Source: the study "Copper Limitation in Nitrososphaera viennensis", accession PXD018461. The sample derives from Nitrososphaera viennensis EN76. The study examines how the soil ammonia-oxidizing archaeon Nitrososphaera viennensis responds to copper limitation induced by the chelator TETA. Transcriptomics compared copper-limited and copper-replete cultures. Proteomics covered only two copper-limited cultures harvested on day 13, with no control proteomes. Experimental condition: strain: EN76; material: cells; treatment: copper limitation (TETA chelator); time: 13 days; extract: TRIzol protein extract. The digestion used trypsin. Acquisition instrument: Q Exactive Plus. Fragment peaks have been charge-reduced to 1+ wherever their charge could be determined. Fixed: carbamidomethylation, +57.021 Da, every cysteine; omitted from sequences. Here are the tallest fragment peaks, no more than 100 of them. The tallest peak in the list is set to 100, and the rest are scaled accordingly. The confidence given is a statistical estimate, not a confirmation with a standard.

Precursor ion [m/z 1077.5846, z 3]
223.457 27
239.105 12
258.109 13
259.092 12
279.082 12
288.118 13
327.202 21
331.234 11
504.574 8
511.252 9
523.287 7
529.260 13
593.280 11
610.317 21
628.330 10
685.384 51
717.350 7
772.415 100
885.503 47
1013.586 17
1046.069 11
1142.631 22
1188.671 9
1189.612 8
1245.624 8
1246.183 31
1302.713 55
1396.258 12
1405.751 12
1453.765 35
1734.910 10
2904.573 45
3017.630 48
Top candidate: NVLDSVIDATLKEVSLEYVEKISPEQIAK, probability 0.90
Modifications: none
Calculated monoisotopic mass: 3229.7333 Da
Bond coverage: 10 of 28
Source protein: Putative Mg-chelatase subunit (NVIE_008220, A0A060HIB4)
Protein positions: 422-450
Protein's organism: Nitrososphaera viennensis
Ion assignments:
258.109 internal-EQ
288.118 internal-DAT
327.202 b3
331.234 y3
511.252 b5-H2O
529.260 b5
610.317 b6-H2O
628.330 b6
685.384 y6
772.415 y7
885.503 y8
1013.586 y9
1142.631 y10
2904.573 y26
3017.630 y27